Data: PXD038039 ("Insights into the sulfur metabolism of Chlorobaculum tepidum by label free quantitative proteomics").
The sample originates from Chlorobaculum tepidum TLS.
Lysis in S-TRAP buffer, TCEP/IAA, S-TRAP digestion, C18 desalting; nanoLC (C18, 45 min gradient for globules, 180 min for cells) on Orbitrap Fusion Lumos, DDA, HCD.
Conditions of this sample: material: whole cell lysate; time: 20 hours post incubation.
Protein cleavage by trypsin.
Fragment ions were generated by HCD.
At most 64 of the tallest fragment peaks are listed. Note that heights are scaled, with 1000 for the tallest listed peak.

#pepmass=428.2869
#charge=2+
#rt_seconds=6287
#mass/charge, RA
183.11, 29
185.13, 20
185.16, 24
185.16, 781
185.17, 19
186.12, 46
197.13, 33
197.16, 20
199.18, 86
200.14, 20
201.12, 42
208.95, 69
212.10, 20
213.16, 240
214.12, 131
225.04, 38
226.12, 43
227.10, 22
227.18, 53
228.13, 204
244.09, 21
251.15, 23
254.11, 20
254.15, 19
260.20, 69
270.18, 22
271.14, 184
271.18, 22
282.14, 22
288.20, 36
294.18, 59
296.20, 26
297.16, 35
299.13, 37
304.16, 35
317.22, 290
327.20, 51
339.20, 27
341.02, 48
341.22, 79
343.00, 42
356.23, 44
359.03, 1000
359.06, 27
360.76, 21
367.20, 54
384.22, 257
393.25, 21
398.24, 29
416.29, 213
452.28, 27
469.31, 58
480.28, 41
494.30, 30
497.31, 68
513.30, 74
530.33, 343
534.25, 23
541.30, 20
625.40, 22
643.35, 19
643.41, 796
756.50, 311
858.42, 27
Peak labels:
y2	260.20
y3	317.22
y4	416.29
y5	530.33
y6	643.41
y7	756.50
b2	213.16
y5-NH3	513.30
a2	185.16
int(NV-CO)	186.12
int(LI-CO)	199.18
int(IN-CO)	200.14
int(NV)	214.12
int(LI)	227.18
int(IN)	228.13
int(VGI)	270.18
int(NVG)	271.14
int(INV)	327.20
int(LIN)	341.22
int(INVG)	384.22
Leading candidate: VLINVGIK - confident, 99%
Mass error: +0.4 ppm | Bond coverage: 6 of 7 | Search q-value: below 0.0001